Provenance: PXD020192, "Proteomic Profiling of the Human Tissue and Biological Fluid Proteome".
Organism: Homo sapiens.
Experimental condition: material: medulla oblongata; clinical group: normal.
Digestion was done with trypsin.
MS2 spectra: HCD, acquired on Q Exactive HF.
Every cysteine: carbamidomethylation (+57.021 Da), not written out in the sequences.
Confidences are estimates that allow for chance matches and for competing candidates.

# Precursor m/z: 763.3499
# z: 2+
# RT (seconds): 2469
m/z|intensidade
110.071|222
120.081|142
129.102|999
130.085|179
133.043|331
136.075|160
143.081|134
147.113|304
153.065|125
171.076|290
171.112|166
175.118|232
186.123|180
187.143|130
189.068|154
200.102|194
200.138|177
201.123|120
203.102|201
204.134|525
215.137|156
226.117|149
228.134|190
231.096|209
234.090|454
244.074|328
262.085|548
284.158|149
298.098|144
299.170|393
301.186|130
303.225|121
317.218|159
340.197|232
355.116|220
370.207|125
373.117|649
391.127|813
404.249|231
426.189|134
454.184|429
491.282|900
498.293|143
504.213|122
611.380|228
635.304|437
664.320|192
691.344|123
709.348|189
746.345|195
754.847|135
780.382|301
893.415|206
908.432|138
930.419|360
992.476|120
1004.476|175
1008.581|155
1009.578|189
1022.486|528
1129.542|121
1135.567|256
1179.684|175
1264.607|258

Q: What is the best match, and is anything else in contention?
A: CTELNQAW[Dioxidation]SSLGK - 90%

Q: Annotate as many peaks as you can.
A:
129.102	y1-H2O
130.085	y1-NH3
133.043	a1
147.113	y1
171.112	internal LG
186.123	y2-H2O
200.102	internal QA
200.138	internal LN-CO
201.123	internal SL
203.102	internal TE-CO
204.134	y2
228.134	internal LN
231.096	internal TE
234.090	a2
244.074	b2-H2O
262.085	b2
317.218	y3
373.117	b3-H2O
391.127	b3
404.249	y4
491.282	y5
504.213	b4
691.344	y6-H2O
709.348	y6
780.382	y7
908.432	y8
1004.476	y9-H2O
1022.486	y9
1135.567	y10
1264.607	y11

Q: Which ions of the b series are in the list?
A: b2, b3 and b4.